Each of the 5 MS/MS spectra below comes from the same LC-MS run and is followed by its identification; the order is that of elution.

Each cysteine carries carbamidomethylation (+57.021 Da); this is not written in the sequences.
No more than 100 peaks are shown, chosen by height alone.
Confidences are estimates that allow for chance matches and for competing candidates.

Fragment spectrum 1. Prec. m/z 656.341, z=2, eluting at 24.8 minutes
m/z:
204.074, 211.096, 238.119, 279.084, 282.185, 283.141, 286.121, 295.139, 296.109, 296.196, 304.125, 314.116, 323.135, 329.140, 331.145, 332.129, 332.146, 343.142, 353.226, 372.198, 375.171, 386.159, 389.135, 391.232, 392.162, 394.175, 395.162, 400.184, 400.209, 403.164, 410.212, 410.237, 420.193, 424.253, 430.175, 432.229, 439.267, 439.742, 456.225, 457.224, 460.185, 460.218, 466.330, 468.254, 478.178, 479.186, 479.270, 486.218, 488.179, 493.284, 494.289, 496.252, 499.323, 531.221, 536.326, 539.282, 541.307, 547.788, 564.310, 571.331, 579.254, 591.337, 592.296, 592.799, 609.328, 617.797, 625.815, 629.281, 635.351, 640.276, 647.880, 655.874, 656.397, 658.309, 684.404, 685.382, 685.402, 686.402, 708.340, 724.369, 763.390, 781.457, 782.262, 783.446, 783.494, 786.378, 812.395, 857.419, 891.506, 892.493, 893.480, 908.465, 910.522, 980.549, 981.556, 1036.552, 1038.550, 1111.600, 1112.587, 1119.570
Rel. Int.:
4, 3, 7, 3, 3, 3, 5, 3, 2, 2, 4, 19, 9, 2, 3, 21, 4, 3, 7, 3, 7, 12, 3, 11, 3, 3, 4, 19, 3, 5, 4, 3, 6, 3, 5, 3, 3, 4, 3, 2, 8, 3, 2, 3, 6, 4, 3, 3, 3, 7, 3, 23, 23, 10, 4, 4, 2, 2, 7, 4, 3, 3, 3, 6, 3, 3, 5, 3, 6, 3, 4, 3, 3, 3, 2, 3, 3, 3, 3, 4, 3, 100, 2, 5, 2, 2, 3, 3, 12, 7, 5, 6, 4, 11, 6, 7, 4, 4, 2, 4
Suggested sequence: EAMAQPGGAPLAAK [90%]
Ion assignments: 283.141 QPG internal; 314.116 b3-H2O; 331.145 MAQ internal; 332.129 b3; 375.171 a4; 391.232 y9++; 403.164 b4; 499.323 y5; 531.221 b5; 547.788 y12-NH3++; 684.404 y8; 781.457 y9; 892.493 y10-NH3; 980.549 y11; 981.556 y11 13C; 1111.600 y12

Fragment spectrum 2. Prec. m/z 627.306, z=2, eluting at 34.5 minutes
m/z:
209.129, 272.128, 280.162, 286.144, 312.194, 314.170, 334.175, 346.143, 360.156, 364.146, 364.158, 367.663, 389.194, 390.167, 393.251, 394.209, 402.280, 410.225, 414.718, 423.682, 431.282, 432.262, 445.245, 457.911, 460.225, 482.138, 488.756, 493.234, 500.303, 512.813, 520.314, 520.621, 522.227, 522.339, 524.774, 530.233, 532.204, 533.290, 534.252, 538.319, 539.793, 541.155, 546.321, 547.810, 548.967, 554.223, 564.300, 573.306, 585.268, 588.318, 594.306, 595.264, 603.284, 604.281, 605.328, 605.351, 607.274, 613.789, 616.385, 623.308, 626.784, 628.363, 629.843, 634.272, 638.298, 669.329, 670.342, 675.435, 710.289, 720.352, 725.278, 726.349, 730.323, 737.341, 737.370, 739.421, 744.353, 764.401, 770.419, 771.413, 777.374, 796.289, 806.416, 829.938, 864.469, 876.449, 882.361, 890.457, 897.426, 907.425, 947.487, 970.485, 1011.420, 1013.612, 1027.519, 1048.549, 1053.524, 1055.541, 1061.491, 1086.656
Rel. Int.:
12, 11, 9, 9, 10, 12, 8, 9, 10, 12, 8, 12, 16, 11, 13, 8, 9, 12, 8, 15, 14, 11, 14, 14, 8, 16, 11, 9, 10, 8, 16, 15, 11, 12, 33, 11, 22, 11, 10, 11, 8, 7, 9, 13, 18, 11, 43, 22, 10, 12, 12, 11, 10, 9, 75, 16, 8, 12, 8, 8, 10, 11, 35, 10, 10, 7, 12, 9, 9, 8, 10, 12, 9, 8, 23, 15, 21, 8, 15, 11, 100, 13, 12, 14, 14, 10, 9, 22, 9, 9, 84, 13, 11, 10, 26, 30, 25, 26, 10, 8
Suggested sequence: AEYLGDPDFVK [99%]
Ion assignments: 346.143 b3-H2O; 364.146 b3; 389.194 y7++; 393.251 y3; 534.252 b5; 605.328 y5; 720.352 y6; 777.374 y7; 890.457 y8; 1053.524 y9

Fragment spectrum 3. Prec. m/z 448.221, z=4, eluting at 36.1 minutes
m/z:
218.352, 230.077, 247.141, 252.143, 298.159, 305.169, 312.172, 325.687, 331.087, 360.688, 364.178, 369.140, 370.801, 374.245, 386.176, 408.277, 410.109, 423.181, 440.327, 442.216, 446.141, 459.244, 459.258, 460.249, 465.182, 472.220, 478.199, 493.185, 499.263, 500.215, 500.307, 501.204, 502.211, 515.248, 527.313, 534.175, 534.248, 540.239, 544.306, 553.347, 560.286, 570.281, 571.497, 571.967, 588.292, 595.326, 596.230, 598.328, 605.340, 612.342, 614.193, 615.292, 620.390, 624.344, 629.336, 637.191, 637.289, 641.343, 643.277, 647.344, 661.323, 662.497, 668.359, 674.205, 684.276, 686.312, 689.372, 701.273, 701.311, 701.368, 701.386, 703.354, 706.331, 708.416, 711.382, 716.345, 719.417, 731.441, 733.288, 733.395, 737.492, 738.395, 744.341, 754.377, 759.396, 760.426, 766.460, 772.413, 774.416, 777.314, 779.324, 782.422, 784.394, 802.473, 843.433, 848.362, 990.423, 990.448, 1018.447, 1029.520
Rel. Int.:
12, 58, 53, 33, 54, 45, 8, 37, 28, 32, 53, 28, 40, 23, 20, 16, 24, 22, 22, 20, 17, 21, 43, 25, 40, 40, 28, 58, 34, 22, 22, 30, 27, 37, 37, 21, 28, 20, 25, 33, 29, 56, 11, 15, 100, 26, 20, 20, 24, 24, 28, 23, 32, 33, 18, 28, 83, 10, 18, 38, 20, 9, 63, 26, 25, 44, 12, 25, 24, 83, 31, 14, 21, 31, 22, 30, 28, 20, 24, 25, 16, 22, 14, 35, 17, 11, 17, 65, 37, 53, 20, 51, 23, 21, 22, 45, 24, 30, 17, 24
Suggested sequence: VFEHFTDAAALEFHR [99%]
Ion assignments: 247.141 b2; 312.172 y2; 442.216 y3-NH3; 459.244 y3; 515.248 y13+++; 570.281 y4-H2O; 588.292 y4; 701.368 y5; 772.413 y6; 843.433 y7; 1018.447 b9; 1029.520 y9

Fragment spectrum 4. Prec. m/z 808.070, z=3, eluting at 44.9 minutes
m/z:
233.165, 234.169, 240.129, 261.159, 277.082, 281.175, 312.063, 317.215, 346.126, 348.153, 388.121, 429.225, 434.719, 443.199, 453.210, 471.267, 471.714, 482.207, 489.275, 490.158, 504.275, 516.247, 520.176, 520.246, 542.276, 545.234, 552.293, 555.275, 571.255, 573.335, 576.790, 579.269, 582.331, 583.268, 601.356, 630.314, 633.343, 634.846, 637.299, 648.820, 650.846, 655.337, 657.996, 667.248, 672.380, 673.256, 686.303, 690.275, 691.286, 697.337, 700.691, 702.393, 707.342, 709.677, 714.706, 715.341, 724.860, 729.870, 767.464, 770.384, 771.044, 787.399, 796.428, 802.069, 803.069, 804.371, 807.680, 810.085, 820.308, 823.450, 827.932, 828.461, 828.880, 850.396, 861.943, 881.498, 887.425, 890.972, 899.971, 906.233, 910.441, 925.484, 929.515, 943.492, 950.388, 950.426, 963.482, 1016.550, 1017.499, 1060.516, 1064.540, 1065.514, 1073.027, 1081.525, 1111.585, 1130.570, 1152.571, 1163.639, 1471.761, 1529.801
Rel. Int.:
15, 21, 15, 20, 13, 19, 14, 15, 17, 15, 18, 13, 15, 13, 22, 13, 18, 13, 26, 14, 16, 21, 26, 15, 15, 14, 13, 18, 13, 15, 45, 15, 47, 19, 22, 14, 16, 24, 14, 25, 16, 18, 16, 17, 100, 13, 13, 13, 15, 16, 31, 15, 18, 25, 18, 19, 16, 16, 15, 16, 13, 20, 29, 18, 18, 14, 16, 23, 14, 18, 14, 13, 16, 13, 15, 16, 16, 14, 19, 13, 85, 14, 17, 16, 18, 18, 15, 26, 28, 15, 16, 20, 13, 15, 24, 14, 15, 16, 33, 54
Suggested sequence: LFEM(+15.99)ENIGLTFTEDALHQVAK [90%]
Ion assignments: 233.165 a2; 261.159 b2; 317.215 y3; 582.331 y5; 802.069 parent-H2O+++; 881.498 y8; 943.492 y17++; 950.426 b8; 1073.027 y19-NH3++; 1081.525 y19++; 1111.585 y10; 1529.801 y14

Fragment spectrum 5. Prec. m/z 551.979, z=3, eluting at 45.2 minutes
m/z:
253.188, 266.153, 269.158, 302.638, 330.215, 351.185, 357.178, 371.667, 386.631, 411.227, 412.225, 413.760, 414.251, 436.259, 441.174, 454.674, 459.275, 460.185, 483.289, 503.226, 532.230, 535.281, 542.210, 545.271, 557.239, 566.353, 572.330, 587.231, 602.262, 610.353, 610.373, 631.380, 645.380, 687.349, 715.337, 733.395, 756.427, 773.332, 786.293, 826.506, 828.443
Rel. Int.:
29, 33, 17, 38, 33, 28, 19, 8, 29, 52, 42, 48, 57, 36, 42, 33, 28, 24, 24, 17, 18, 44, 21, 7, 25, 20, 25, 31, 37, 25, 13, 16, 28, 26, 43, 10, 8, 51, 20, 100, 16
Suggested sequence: AAGCELLLPVDVVVAK [90%]
Ion assignments: 411.227 PVDV internal; 413.760 y8++; 460.185 GCEL internal; 602.262 b6; 687.349 a7; 715.337 b7; 756.427 y14++; 826.506 y8; 828.443 b8

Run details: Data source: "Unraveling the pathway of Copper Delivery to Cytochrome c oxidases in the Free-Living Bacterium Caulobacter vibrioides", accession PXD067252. The sample comes from Caulobacter vibrioides NA1000. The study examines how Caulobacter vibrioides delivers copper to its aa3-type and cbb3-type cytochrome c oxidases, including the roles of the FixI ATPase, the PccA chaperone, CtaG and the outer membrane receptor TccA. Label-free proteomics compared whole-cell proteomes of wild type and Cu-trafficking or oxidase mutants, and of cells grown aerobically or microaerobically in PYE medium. Sample conditions: strain: NA1000; material: whole cells. The protease used was trypsin. Measured on timsTOF Pro.